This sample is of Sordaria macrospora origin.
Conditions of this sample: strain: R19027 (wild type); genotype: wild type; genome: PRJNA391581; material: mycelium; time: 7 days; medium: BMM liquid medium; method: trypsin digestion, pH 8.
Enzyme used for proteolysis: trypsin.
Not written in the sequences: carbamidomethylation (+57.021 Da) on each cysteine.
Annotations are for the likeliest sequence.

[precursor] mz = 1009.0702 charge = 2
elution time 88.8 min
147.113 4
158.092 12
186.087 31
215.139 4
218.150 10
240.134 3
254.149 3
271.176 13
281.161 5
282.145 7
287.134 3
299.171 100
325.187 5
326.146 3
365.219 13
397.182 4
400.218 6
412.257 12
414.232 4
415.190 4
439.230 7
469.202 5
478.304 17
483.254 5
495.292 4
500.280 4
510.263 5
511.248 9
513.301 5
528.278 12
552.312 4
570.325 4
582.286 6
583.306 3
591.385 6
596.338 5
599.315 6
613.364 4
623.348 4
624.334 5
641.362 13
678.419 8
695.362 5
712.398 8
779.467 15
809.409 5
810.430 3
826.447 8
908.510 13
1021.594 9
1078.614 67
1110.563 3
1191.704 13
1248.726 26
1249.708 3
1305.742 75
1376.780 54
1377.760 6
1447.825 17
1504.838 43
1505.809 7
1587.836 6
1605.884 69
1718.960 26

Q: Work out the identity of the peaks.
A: 147.113 y1, 218.150 y2, 365.219 y3, 478.304 y4, 591.385 y5, 678.419 y6, 779.467 y7, 908.510 y8, 1021.594 y9, 1078.614 y10, 1191.704 y11, 1248.726 y12, 1305.742 y13, 1376.780 y14, 1447.825 y15, 1504.838 y16, 1605.884 y17, 1718.960 y18, 186.087 b2, 299.171 b3, 412.257 b4, 513.301 b5, 570.325 b6, 641.362 b7, 712.398 b8, 826.447 b10, 281.161 b3-H2O, 282.145 b3-NH3, 495.292 b5-H2O, 552.312 b6-H2O, 623.348 b7-H2O, 624.334 b7-NH3, 809.409 b10-NH3, 158.092 a2, 271.176 a3, 613.364 a7, 215.139 internal IT

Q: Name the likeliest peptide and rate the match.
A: NAIITGAAGGIGLETSILFAK
How sure: 99%

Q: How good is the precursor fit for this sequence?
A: With a calculated m/z of 1009.0700, the error comes to +0.2 ppm.

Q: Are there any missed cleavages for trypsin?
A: Zero missed sites.

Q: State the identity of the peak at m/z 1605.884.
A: The peak at m/z 1605.884 comes from y17, that is, the last 17 residues (TGAAGGIGLETSILFAK), charge 1+.